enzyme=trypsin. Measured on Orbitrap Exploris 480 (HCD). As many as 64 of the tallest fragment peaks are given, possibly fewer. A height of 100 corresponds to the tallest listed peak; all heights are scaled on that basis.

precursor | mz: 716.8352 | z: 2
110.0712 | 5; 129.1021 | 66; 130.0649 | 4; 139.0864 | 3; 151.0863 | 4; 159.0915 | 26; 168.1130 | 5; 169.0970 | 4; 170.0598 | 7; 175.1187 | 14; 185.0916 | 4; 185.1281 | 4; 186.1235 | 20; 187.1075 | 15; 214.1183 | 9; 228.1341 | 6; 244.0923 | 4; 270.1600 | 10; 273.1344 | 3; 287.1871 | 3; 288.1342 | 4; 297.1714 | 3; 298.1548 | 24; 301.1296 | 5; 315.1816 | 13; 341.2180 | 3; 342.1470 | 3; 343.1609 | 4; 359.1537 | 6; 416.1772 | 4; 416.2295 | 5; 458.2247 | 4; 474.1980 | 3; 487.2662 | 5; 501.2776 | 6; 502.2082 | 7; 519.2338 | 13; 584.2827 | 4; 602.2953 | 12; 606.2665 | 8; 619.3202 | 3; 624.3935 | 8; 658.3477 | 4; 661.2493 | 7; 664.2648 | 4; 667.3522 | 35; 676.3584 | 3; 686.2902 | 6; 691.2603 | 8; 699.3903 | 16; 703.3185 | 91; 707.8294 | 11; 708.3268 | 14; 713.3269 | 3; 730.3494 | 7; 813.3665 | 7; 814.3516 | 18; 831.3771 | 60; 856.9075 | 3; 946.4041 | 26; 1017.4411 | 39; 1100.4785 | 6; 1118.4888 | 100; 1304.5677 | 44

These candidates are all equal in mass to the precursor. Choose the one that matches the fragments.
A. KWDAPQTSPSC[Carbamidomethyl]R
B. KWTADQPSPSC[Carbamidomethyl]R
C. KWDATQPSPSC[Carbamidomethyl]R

Answer: B, KWTADQPSPSC[Carbamidomethyl]R. b and y ions matched: 6 for A, 14 for B and 10 for C.

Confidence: 99%
Fragment matches: 175.1187 is y1, 519.2338 is y4, 606.2665 is y5, 703.3185 is y6, 831.3771 is y7, 946.4041 is y8, 1017.4411 is y9, 1118.4888 is y10, 1304.5677 is y11, 315.1816 is b2, 416.2295 is b3, 487.2662 is b4, 602.2953 is b5, 730.3494 is b6, 502.2082 is y4-NH3, 686.2902 is y6-NH3, 343.1609 is y6-H2O(2+), 813.3665 is y7-H2O, 814.3516 is y7-NH3, 1100.4785 is y10-H2O, 297.1714 is b2-H2O, 298.1548 is b2-NH3, 584.2827 is b5-H2O, 713.3269 is b6-NH3, 287.1871 is a2, 707.8294 is prec-H2O(2+), 708.3268 is prec-NH3(2+), 185.0916 is int PS, 244.0923 is int DQ, 288.1342 is int WT, 416.1772 is int TADQ, 474.1980 is int WTAD, 159.0915 is imm W